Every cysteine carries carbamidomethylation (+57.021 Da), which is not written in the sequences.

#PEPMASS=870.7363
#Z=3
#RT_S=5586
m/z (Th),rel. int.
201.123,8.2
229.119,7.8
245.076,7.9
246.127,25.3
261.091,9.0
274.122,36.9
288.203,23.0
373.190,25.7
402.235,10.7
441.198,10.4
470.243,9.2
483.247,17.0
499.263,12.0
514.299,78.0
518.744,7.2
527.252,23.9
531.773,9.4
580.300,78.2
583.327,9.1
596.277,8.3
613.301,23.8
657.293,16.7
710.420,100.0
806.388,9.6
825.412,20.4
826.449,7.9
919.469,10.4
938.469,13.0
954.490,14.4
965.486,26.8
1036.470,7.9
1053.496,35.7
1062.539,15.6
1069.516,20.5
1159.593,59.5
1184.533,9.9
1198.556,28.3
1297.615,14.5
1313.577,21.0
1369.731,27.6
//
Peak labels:
y2 +IR: 288.203
y4 +PE: 514.299
y6 +PV: 710.420
y8 +ED: 954.490
y9 +D: 1069.516
y10 +E: 1198.556
b4: 499.263
b5 +N: 613.301
b8 +PDL: 938.469
b9 +D: 1053.496
b9^2: 527.252
b10 +M: 1184.533
b11 +E: 1313.577
b11^2: 657.293
b5-NH3: 596.277
b9-NH3: 1036.470
int(DL-CO): 201.123
int(DL): 229.119
int(ED): 245.076
int(ME): 261.091
int(PDLD): 441.198
Candidate peptides: {"QRVDNPDLDMEVEDEDPVPEIR": 0.99}
Mods: none
Molecular formula: C108H172N30O43S
Error: -1.7 ppm
Backbone bonds with an ion: 12 of 21
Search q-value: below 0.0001
Order not fixed by the main ion series: Q1-D4, P6-L8, E15-D16, P17-V18, P19-E20, I21-R22

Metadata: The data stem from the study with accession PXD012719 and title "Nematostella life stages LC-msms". Organism of origin: Nematostella vectensis. For digestion, trypsin was used. Instrument and fragmentation method: Q Exactive, HCD.